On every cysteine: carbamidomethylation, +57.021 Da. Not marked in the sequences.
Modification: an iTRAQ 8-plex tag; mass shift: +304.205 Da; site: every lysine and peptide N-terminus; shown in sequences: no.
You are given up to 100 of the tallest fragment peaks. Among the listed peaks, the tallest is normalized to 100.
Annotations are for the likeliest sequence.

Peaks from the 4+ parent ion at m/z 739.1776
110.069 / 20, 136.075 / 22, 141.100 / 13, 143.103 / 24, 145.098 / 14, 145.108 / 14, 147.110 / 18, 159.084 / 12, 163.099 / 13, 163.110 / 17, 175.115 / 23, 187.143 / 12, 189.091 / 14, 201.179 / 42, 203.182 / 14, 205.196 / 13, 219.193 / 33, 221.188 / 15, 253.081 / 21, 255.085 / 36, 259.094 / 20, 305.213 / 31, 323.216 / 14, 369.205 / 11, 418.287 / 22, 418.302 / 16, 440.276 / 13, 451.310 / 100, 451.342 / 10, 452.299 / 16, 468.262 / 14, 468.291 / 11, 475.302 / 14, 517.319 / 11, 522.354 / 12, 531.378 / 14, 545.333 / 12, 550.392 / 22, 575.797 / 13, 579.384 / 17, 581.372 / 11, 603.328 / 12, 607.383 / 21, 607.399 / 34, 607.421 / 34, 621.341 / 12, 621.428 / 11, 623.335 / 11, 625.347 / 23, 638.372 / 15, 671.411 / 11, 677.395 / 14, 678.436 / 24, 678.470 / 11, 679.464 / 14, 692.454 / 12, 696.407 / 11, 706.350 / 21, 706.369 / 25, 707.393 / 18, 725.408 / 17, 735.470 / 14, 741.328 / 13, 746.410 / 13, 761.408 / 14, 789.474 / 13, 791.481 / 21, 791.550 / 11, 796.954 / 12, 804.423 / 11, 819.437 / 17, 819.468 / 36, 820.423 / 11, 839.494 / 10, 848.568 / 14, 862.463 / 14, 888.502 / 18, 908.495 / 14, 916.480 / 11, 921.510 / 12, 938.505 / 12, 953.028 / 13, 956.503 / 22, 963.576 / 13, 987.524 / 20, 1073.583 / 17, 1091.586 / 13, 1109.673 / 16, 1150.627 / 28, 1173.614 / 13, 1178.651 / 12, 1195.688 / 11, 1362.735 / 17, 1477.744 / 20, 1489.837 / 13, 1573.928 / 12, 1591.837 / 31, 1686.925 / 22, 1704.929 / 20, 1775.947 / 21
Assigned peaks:
451.310 → y1
550.392 → y2
607.399 → y3
678.436 → y4
706.369 → b4
819.437 → b5
1150.627 → b8
575.797 → b8^2
625.347 → b9^2
1362.735 → b10
1591.837 → b12
1704.929 → b13
888.502 → b14^2
517.319 → y8-17^2
1573.928 → y13-18
1686.925 → b13-18
987.524 → b16-17^2
1073.583 → b18-17^2
110.069 → imm(H)
305.213 → cleaved tag
Interpretation: TGQDIPPHVIQTLAQSATLAGVK
Probability correct: 90%
Modifications: only the fixed ones
Elemental formula: C117[13C]14H221N35[15N]2O39
Monoisotopic mass: 2952.6858 Da
Precursor mass error: -1.5 ppm
Intensity explained: 29%
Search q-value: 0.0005

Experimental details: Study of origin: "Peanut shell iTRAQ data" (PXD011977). Derived from Arachis hypogaea. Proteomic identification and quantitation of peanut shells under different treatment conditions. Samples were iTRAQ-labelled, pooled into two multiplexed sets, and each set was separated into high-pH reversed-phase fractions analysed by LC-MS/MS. Recorded for this sample: run type: fraction series; material: shell; extract: high-pH reversed-phase peptide fraction; itraq channels: mixed treatment conditions. Proteins were subjected to digestion with trypsin. Source instrument: TripleTOF 5600.